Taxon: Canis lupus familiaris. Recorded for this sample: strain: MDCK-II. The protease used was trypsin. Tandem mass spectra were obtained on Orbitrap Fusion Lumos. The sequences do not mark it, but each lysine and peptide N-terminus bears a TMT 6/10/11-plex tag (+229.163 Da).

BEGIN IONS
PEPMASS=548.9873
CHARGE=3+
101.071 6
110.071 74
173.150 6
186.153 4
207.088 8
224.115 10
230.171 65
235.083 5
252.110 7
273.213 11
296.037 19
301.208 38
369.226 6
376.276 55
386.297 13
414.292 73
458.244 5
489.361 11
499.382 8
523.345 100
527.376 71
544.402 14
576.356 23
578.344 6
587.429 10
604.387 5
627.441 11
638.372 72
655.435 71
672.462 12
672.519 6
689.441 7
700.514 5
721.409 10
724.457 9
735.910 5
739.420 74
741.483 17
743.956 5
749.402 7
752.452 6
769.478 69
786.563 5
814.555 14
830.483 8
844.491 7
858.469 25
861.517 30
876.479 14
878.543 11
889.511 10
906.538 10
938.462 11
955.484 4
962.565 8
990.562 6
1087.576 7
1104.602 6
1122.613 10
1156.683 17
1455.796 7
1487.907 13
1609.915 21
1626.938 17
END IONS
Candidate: AILQNHTDFK
ID confidence: 0.99
Formula: C69[13C]8H123N17[15N]2O20; Monoisotopic mass: 1643.9401 Da; Intensity explained: 73%; Protein's organism: Canis lupus; Neutral mass: 1643.940 Da; Stretches of unproven order: none
Annotation: 101.071 = immonium Q; 110.071 = immonium H; 224.115 = int(NH-28); 230.171 = cleaved tag; 252.110 = int(NH); 273.213 = a1; 301.208 = b1; 376.276 = y1; 386.297 = a2; 414.292 = b2; 499.382 = a3; 523.345 = y2; 527.376 = b3; 627.441 = a4; 638.372 = y3; 655.435 = b4; 721.409 = y4-18; 739.420 = y4; 741.483 = a5; 752.452 = b5-17; 769.478 = b5; 858.469 = y5-18; 876.479 = y5; 878.543 = a6; 889.511 = b6-17; 906.538 = b6; 990.562 = b7-17; 1104.602 = b8-18; 1122.613 = b8